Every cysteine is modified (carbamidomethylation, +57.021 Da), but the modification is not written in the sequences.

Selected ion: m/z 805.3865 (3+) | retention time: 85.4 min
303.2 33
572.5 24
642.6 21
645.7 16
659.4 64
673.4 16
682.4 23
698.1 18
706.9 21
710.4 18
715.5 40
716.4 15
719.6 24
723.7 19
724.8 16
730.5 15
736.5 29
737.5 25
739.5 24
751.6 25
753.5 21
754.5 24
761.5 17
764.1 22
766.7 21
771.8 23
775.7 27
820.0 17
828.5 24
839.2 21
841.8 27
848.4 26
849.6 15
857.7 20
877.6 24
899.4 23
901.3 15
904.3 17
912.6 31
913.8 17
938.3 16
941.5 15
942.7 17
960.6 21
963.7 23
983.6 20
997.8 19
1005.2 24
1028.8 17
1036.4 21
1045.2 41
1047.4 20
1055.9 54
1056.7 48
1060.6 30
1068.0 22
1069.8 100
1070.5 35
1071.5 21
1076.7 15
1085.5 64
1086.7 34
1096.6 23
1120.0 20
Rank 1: FQ[Deamidated]EGQEEERLALETALMYGAK 0.55; alternatively FQEGQ[Deamidated]EEERLALETALMYGAK 0.25
The doubt is over which residue is modified.
Fragment ions, assuming the first:
  682.4 y6
  753.5 y7
  983.6 y9
  1096.6 y10
  912.6 y16++
  1005.2 y18++
  1069.8 y19++
  1070.5 b18++

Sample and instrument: Derived from Homo sapiens. Plasma immunodepleted of 14 abundant proteins (MARS-14), acetone precipitated, S-Trap trypsin digestion; nanoLC (125 min gradient, C18) on Orbitrap Elite, label-free quantification with MaxQuant. The sample: material: blood plasma, immunodepleted of 14 abundant proteins. Protein cleavage by trypsin. Peptides were fragmented with CID and the spectra were recorded on LTQ Orbitrap Elite. Fragments were measured at unit resolution, so match them within 0.5 m/z.